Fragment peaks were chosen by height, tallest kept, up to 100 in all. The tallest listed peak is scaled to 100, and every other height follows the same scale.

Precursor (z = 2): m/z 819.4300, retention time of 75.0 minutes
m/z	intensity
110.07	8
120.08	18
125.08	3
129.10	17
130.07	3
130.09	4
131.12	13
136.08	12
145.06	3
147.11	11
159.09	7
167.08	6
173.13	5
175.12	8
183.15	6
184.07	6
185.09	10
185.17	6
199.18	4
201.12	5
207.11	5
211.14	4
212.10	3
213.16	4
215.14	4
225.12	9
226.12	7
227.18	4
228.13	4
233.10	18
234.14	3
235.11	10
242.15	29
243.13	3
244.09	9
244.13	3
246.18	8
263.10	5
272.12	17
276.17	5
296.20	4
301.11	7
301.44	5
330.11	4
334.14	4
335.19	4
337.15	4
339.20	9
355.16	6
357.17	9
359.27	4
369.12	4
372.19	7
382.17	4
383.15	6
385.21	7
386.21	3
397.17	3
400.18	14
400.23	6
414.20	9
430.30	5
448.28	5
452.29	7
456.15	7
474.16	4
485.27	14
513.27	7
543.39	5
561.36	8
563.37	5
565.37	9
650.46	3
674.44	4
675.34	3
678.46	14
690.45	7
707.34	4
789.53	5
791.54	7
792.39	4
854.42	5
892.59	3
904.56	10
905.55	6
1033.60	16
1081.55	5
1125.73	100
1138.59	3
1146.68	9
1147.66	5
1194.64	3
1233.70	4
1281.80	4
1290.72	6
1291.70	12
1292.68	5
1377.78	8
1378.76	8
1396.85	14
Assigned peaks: 147.11 y_1+ | 246.18 y_2+ | 359.27 y_3+ | 430.30 y_4+ | 543.39 y_5+ | 690.45 y_6+ | 789.53 y_7+ | 904.56 y_8+ | 1033.60 y_9+ | 1146.68 y_10+ | 1233.70 y_11+ | 1290.72 y_12+ | 1377.78 y_13+ | 129.10 y_1-H2O+ | 130.09 y_1-NH3+ | 330.11 b_3-H2O+ | 474.16 b_5-H2O+ | 233.10 a_2+ | 120.08 imm F
Peptide candidates:
1) EMSGSLEDVFLAIVK (prob. 99%)
Molecular formula: C73H120N16O24S
Calculated monoisotopic mass: 1636.8382 Da
Matched intensity: 21%
Backbone bonds with an ion: 13 of 14
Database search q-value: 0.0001
Probable co-eluting peptide: IQDGVPQLLLLLTSK, 2+, precursor 819.50. Ions: 234.14 y_2+ | 242.15 b_2+ | 335.19 y_3+ | 357.17 b_3+ | 414.20 b_4+ | 448.28 y_4+ | 513.27 b_5+ | 561.36 y_5+ | 1125.73 y_10+ | 1396.85 y_13+

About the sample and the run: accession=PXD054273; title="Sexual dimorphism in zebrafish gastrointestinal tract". The sample was prepared from Danio rerio. The peptides come from proteins digested with trypsin. MS2 spectra: HCD, acquired on Q Exactive HF.